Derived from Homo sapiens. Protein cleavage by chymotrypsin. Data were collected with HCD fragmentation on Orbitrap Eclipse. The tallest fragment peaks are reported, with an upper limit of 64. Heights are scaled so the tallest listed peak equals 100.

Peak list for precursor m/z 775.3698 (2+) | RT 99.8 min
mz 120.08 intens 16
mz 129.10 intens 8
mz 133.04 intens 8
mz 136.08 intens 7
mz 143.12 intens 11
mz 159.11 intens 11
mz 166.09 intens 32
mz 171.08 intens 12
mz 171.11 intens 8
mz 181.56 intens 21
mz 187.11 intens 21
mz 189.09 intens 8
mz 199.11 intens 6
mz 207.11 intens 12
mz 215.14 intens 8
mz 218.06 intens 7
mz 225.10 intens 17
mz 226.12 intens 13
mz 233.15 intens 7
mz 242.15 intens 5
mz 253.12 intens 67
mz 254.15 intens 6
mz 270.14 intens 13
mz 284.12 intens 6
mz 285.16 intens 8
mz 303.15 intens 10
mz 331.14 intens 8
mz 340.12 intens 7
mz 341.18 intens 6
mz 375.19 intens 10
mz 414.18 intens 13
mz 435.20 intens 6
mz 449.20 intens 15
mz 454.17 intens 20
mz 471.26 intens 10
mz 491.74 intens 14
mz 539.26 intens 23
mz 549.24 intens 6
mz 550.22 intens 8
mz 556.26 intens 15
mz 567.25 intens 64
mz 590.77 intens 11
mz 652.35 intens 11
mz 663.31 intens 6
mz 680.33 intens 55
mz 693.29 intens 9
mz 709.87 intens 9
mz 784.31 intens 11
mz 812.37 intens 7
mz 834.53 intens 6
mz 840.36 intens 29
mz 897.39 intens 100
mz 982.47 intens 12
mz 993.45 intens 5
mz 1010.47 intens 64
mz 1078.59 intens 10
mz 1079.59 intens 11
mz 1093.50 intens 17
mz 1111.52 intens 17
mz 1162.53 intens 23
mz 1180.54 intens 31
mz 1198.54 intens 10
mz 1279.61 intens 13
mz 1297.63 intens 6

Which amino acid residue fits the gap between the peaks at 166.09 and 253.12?
For a gap of 87.03, the match is serine (S), with residue mass 87.03.

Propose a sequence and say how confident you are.
SHDNIIC[Carbamidomethyl]GITSVSF
Estimated confidence: 99%

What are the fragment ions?
120.08	F immonium
133.04	C(cam) immonium
143.12	internal GI-CO
159.11	internal SV-CO
166.09	y1
171.08	internal TS-H2O
171.11	internal GI
187.11	internal SV
189.09	internal TS
215.14	internal IT
218.06	internal C[Carbamidomethyl]G
225.10	b2
253.12	y2
331.14	internal IC[Carbamidomethyl]G
340.12	b3
375.19	internal TSVS
449.20	b8^2
454.17	b4
539.26	a5
549.24	b5-H2O
550.22	b5-NH3
556.26	b10^2
567.25	b5
590.77	b11-H2O^2
663.31	b6-NH3
680.33	b6
812.37	a7
840.36	b7
897.39	b8
982.47	a9
993.45	b9-NH3
1010.47	b9
1093.50	b10-H2O
1111.52	b10
1180.54	b11-H2O
1198.54	b11
1279.61	b12-H2O

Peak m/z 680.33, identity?
m/z 680.33: b6, the first 6 residues (SHDNII), charge 1+.

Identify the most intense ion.
m/z 897.39 = b8; the first 8 residues (SHDNIICG), charge 1+.